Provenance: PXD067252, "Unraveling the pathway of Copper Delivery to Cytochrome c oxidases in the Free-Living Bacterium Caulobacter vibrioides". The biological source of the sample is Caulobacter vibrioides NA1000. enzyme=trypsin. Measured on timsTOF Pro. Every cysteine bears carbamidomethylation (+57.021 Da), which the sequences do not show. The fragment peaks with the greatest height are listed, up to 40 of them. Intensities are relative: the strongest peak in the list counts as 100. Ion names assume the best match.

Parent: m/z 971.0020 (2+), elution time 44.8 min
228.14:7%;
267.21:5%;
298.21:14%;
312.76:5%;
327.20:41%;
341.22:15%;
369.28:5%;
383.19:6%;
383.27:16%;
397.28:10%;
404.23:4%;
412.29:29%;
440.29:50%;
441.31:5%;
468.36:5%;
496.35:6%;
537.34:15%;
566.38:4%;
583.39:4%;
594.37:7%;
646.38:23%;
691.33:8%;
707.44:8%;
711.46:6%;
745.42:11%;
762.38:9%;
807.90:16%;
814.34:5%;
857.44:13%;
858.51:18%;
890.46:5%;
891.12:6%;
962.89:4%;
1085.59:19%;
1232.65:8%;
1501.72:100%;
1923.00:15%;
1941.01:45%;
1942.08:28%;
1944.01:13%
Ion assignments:
b3+: 228.14
b4+: 327.20
int AVVL: 383.27
y3+: 404.23
b5+: 440.29
b6+: 537.34
b7+: 594.37
y6+: 691.33
b8+: 707.44
y7+: 762.38
y15++: 807.90
y16++: 857.44
b13-H2O+: 1232.65
y14+: 1501.72
Match: GAVVLPGLDEDLADTAWAK [confident, 99%]
Molecular formula: C87H137N21O29 | Monoisotopic mass: 1939.9891 Da | Precursor error: +0.2 ppm | From protein: ATP-dependent nuclease subunit B AddB (addB, A0A0H3CC48) | Protein's organism: Caulobacter vibrioides | Neutral mass: 1939.989 Da